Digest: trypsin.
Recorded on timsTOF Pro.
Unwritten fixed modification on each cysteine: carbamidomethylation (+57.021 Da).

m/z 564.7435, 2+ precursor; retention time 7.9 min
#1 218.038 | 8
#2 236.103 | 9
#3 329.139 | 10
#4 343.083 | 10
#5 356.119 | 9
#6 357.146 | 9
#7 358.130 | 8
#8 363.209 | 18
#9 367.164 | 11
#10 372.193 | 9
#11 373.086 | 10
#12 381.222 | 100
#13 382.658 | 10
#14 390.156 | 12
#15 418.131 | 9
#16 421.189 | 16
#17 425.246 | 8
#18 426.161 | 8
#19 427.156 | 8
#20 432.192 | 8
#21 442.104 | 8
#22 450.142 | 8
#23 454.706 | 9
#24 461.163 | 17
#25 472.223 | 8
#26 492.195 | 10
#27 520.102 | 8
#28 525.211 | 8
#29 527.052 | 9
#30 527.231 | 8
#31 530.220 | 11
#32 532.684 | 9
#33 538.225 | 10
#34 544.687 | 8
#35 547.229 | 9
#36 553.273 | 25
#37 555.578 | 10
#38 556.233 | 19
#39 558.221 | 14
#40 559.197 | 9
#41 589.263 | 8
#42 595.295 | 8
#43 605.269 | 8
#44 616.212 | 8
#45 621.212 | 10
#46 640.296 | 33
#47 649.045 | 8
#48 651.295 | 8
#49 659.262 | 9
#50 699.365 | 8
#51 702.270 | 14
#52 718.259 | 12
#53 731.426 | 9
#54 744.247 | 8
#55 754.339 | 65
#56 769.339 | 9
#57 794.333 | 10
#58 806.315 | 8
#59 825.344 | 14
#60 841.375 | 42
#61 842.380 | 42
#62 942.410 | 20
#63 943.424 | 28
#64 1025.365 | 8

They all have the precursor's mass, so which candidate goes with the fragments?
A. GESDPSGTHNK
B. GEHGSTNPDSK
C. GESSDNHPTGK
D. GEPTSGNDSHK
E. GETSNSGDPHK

E; GETSNSGDPHK. b and y ion matches: 1 for A, 1 for B, 1 for C, 1 for D and 7 for E.

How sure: 99%
Matched peaks: 357.15 b(4)-H2O, 363.21 y(3)-H2O, 381.22 y(3), 390.16 TSNS internal, 421.19 y(8)^2, 527.23 y(10)-H2O^2, 553.27 y(5), 556.23 prec-NH3^2, 558.22 b(6)-H2O, 559.20 b(6)-NH3, 616.21 b(7)-NH3, 640.30 y(6), 754.34 y(7), 841.38 y(8), 842.38 y(8) M+1, 942.41 y(9)